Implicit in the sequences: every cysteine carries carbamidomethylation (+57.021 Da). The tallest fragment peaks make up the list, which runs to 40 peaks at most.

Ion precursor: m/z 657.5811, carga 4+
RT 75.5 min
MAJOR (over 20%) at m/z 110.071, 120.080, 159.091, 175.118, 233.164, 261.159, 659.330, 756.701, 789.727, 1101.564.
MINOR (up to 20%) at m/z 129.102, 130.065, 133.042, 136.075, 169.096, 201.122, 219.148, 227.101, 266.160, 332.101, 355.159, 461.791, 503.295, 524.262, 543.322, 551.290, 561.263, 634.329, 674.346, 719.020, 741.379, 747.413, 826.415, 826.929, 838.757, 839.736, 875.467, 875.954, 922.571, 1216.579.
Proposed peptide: IFVNGCWVGIHKDPEQLMNTLR, near certain, 99%
Modifications: only the fixed ones; Monoisotopic mass: 2626.3148 Da; Mass error: -7.4 ppm; Share of listed intensity explained: 72%; Cleavages seen: 12 of 21; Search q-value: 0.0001; Source protein: DNA-directed RNA polymerase II subunit RPB2 (POLR2B, P30876); Protein positions: 567-588; Species: Homo sapiens; Order taken from the database: N4-W7, V8-I10, H11-K12, P14-E15, N19-L21
Explained peaks: 175.12: y1, 503.30: y4, 634.33: y5, 747.41: y6, 875.47: y7, 1101.56: y9, 551.29: y9++, 1216.58: y10, 741.38: y12++, 875.95: y15++, 756.70: y19+++, 789.73: y20+++, 838.76: y21+++, 261.16: b2, 233.16: a2, 227.10: int(PE), 266.16: int(HK), 332.10: int(NGC), 355.16: int(PEQ), 110.07: immonium H, 120.08: immonium F, 133.04: immonium C(cam), 159.09: immonium W

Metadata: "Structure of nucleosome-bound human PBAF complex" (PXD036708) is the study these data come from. Taxonomy: Homo sapiens. The sample: strain: Expi293F; material: purified recombinant PBAF complex bound to acetylated nucleosome; treatment: DSS cross-linking with ADP-BeF3. Digestion enzyme: trypsin. Instrument = Q Exactive; fragmentation = HCD.